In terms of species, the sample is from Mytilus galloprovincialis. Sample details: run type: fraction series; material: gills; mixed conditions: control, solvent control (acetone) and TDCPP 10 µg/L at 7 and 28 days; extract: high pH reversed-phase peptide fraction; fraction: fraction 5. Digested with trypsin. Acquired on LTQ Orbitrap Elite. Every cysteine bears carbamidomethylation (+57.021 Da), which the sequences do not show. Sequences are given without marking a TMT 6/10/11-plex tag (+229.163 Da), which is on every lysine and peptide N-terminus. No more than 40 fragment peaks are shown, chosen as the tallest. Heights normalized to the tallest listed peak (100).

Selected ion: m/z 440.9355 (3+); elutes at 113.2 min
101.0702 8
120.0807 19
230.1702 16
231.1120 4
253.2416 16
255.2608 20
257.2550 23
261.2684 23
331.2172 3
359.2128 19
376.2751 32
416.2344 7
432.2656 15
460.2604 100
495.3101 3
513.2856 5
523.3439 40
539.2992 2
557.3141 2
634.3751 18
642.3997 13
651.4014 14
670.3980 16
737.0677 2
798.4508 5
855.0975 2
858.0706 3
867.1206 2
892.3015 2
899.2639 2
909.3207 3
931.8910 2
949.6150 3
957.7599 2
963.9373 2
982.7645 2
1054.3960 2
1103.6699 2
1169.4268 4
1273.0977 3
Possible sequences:
1) ETPLQFK, 0.99
Mods: only the fixed ones
Formula: C56[13C]8H103N11[15N]2O16
Error: -0.6 ppm
Share of listed intensity explained: 70%
From protein: Radixin (MGAL_10B004859, A0A8B6D723)
Protein positions: 86-92
Organism: Mytilus galloprovincialis
Annotation: 376.2751 y1 +K; 523.3439 y2 +F; 651.4014 y3 +Q; 359.2128 b1 +E; 460.2604 b2 +T; 557.3141 b3 +P; 670.3980 b4 +L; 798.4508 b5 +Q; 634.3751 y3-NH3; 539.2992 b3-H2O; 331.2172 a1; 432.2656 a2; 642.3997 a4; 101.0702 Imm-Q; 120.0807 Imm-F; 230.1702 whole tag